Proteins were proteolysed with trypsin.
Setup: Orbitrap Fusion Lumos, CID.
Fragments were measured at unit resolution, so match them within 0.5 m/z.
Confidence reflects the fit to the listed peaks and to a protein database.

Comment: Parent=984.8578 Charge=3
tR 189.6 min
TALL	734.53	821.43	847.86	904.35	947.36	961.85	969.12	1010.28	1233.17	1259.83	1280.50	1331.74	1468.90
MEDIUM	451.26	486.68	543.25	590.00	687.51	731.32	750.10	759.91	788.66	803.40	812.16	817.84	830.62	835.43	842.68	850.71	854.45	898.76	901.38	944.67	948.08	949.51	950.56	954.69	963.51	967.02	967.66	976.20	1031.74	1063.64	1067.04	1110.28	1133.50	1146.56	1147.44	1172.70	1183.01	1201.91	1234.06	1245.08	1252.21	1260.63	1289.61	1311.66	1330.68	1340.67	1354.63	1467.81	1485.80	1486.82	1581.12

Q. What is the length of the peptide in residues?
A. It contains 26 residues.

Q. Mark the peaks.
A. 803.40 -> y7; 1146.56 -> y10; 1330.68 -> y12; 734.53 -> y13^2+; 1183.01 -> y23^2+; 731.32 -> b5; 901.38 -> b7; 451.26 -> b7^2+; 1172.70 -> b10; 1485.80 -> b13; 812.16 -> b14^2+; 904.35 -> b16^2+; 961.85 -> b17^2+; 1133.50 -> b20^2+; 1340.67 -> b24^2+; 1354.63 -> b12-18; 847.86 -> y15^2+ or b15^2+; 1467.81 -> y13 or b13-18; 1147.44 -> y10 isotope

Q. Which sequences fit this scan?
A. (+229.16)-DDEAAAVALSSLIHALDDLDMVAIVR
Conf.: firm

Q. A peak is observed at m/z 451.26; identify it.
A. Ion b7^2+ is the peak at m/z 451.26: the first 7 residues (DDEAAAV), charge 2+.

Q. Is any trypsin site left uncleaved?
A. No site was missed.

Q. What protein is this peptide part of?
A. X-ray repair cross-complementing protein 5 (XRCC5, P13010), residues 369 to 394.

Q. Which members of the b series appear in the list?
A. b5, b7, b10, b13, b14, b16, b17, b20 and b24.